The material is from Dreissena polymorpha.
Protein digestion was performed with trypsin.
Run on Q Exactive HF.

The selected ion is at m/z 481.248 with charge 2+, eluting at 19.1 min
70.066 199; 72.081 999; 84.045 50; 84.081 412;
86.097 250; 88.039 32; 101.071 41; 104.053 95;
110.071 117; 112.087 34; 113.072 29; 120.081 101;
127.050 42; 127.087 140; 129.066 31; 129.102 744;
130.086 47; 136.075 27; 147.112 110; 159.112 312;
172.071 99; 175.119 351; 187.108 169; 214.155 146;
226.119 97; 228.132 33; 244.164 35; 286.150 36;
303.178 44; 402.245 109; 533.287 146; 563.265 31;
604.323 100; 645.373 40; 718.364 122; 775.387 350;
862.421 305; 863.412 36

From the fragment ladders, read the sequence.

At charge 2+, a precursor m/z of 481.248 gives a neutral mass of 960.481 Da.

The y-ion series, read from the C-terminus, with a start of 19.018 (water plus a proton):
y1 175.119: +156.101 = R
y2 303.178: +128.059 = Q
y3 402.245: +99.067 = V
y4 533.287: +131.042 = M
y5 604.323: +71.036 = A
y? 718.364: +114.041 = tentatively N, or G + G
y? 775.387: +57.023 = G
y? 862.421: +87.034 = S
How far from the last y ion to MH+? 99.07 = V

So far the sequence reads VSG[114.041]AMVQR, with masses in place of the unread parts.

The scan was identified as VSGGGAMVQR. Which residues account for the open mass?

- GG: calculated 114.043, observed 114.041
Calculated mass 960.481 Da; observed 960.481 Da.

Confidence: 0.99
Explained peaks: immonium V 72.08; immonium Q-NH3 84.05; immonium Q 101.07; immonium M 104.05; immonium R-NH3 112.09; internal GA 129.07; a2 159.11; internal GGG 172.07; y1 175.12; b2 187.11; b3-H2O 226.12; internal VQ 228.13; y2-NH3 286.15; y2 303.18; y3 402.25; y4 533.29; y5 604.32; y7 718.36; y8 775.39; y9 862.42